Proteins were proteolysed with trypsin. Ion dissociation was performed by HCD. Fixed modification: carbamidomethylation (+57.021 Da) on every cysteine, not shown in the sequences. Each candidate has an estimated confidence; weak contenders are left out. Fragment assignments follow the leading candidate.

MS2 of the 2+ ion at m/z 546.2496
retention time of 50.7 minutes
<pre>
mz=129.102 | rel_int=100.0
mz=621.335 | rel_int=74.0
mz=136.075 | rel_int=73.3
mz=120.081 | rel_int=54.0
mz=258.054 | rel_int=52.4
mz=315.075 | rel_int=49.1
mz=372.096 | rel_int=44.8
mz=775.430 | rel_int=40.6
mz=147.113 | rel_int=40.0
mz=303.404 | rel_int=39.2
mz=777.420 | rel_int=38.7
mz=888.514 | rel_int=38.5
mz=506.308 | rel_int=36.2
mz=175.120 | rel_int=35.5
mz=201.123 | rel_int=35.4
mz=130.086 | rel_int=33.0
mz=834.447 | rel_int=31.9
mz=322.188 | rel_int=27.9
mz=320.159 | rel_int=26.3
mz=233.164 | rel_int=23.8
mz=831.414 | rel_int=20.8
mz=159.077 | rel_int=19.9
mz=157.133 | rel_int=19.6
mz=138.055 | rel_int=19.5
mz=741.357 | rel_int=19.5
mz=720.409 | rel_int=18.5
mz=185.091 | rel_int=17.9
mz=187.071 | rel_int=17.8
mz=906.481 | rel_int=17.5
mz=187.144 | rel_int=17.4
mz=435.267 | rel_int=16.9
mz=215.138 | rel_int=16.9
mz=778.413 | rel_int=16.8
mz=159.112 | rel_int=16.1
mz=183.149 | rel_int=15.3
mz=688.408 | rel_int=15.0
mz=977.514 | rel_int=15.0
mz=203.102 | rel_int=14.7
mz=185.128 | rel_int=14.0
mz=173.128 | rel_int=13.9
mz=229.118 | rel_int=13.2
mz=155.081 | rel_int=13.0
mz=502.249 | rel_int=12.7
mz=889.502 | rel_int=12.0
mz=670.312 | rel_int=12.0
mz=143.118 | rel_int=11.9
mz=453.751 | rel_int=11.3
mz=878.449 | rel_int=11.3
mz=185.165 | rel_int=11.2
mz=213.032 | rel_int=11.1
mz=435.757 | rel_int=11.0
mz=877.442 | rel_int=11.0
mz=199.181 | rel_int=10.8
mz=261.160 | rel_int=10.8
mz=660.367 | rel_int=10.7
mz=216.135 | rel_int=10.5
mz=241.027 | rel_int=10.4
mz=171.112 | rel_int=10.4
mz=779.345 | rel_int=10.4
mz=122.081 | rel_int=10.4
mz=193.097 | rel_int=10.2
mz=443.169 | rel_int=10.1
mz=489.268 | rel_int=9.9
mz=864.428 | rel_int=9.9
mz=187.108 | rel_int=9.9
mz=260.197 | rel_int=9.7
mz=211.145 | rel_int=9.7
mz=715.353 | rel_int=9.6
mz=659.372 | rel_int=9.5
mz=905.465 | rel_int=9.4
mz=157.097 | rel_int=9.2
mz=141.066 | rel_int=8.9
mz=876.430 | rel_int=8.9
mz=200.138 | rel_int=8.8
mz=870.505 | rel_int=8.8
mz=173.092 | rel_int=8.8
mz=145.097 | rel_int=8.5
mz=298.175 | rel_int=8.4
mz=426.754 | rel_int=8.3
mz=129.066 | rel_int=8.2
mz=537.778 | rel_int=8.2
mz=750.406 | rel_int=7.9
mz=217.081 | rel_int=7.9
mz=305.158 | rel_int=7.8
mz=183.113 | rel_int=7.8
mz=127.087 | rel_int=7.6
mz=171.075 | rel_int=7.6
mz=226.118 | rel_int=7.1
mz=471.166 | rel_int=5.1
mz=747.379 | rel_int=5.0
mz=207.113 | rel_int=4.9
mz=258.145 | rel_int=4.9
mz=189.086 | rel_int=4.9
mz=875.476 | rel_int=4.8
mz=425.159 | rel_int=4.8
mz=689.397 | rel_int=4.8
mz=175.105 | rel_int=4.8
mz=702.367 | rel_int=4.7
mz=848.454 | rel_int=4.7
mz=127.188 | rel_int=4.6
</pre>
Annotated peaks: y1 175.120; y2 322.188; y3 435.267; y4 506.308; y5 621.335; y6 720.409; y7 777.420; y8 834.447; b2 258.054; b3 315.075; b4 372.096; b5 471.166; y2-NH3 305.158; b2-NH3 241.027; a5 443.169; imm. F 120.081
Likeliest peptide: CN[Ammonia-loss]GGVDAIFR
Probability correct: 0.90
Modifications: ammonia loss on N2
Formula: C46H70N14O15S
Theoretical neutral mass: 1090.4866 Da
Error: -1.8 ppm
Share of listed intensity explained: 29%
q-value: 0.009
Residues the ladder does not order: C1-N2